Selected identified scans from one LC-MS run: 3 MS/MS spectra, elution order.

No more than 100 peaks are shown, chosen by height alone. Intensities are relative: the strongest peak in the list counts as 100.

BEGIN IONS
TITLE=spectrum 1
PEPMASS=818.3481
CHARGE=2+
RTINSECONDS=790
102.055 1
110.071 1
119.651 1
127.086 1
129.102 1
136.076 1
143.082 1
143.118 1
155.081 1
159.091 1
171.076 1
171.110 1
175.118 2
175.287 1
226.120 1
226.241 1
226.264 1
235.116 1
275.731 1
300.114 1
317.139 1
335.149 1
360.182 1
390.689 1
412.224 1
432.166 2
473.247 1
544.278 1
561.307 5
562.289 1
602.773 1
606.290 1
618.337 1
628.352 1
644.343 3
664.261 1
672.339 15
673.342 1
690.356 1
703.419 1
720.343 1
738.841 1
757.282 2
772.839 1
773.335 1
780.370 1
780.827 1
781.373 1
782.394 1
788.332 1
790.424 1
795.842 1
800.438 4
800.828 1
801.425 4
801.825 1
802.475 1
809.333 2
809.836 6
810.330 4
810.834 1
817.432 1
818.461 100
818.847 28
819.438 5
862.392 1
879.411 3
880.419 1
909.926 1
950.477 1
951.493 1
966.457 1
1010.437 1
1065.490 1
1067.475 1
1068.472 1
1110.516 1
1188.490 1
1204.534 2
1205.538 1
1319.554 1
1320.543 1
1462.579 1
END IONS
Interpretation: C(+57.02)RDHGMPGYNSWR
Match probability: 0.99
Other contenders: none found
Annotation: 175.12 y(1) +R, 879.41 y(7), 1010.44 y(8) +M, 1067.48 y(9) +G, 1204.53 y(10) +H, 602.77 y(10)^2, 1319.55 y(11) +D, 317.14 b(2) +C(+57.02)R, 432.17 b(3) +D, 757.28 b(6) +HGM, 862.39 y(7)-17, 300.11 b(2)-17, 809.33 p-18^2, 809.84 p-17^2, 110.07 imm(H), 136.08 imm(Y), 159.09 imm(W), 880.42 y(7) iso1, 1068.47 y(9) iso1, 1205.54 y(10) iso1

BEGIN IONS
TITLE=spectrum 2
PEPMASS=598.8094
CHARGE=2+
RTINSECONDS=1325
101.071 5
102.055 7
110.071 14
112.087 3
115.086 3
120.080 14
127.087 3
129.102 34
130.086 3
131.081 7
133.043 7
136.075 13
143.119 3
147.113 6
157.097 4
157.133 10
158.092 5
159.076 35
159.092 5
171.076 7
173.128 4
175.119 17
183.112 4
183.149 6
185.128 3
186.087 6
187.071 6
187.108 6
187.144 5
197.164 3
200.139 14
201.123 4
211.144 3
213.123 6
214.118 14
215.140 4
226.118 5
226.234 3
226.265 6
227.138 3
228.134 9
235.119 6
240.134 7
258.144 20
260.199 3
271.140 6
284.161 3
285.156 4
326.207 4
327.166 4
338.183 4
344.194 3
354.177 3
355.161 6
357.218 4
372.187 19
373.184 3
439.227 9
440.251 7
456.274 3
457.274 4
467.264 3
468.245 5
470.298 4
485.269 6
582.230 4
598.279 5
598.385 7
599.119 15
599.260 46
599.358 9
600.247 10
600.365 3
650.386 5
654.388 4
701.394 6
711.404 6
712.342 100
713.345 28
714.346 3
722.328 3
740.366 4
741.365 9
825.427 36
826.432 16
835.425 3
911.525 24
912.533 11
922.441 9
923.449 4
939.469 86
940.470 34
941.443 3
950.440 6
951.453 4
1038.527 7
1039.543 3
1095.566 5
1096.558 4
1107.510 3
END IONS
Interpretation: TGVNILC(+57.02)TYR
Match probability: 0.99
Other contenders: none found
Annotation: 175.12 y(1) +R, 338.18 y(2) +Y, 439.23 y(3) +T, 712.34 y(5) +LC(+57.02), 825.43 y(6) +I, 939.47 y(7) +N, 1038.53 y(8) +V, 1095.57 y(9) +G, 159.08 b(2) +TG, 258.14 b(3) +V, 372.19 b(4) +N, 485.27 b(5) +I, 158.09 y(1)-17, 582.23 y(4)-17, 922.44 y(7)-17, 240.13 b(3)-18, 354.18 b(4)-18, 355.16 b(4)-17, 467.26 b(5)-18, 468.25 b(5)-17, 740.37 b(7)-18, 741.37 b(7)-17, 131.08 a(2), 344.19 a(4), 457.27 a(5), 129.10 int. GV-28, 157.10 int. GV, 200.14 int. NI-28, 214.12 int. VN, 228.13 int. NI, 271.14 int. GVN, 112.09 imm(R-17), 133.04 imm(C(cam)), 136.08 imm(Y), 713.35 y(5) iso1, 714.35 y(5) iso2, 826.43 y(6) iso1, 923.45 y(7)-17 iso1, 940.47 y(7) iso1

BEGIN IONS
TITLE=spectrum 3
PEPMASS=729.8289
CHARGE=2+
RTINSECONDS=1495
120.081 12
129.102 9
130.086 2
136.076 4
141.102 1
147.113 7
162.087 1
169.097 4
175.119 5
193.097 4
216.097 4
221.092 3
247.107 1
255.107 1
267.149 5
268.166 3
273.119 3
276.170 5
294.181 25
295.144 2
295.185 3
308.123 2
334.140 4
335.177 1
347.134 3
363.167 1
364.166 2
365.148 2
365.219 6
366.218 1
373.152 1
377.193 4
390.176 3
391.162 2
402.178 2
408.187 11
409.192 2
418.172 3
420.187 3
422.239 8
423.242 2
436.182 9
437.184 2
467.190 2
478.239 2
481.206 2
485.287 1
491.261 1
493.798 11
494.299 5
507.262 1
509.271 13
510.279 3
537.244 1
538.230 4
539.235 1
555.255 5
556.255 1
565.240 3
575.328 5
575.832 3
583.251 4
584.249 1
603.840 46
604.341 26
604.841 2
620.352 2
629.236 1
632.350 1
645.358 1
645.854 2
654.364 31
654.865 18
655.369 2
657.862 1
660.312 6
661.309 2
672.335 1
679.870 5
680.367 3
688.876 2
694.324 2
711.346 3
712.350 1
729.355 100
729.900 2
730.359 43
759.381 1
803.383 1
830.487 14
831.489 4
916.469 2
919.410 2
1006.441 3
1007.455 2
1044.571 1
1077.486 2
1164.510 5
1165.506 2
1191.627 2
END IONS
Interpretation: FFSASC(+57.02)VPC(+57.02)IDR
Match probability: 0.90
Other contenders: none found
Annotation: 175.12 y(1) +R, 660.31 y(5), 759.38 y(6) +V, 919.41 y(7) +C(+57.02), 1006.44 y(8) +S, 1077.49 y(9) +A, 1164.51 y(10) +S, 295.14 b(2) +FF, 273.12 y(2)-17, 364.17 b(3)-18, 267.15 a(2), 120.08 imm(F), 661.31 y(5) iso1, 1165.51 y(10) iso1

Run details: The proteins underwent trypsin digestion. What were the spectra measured on? Orbitrap Exploris 480.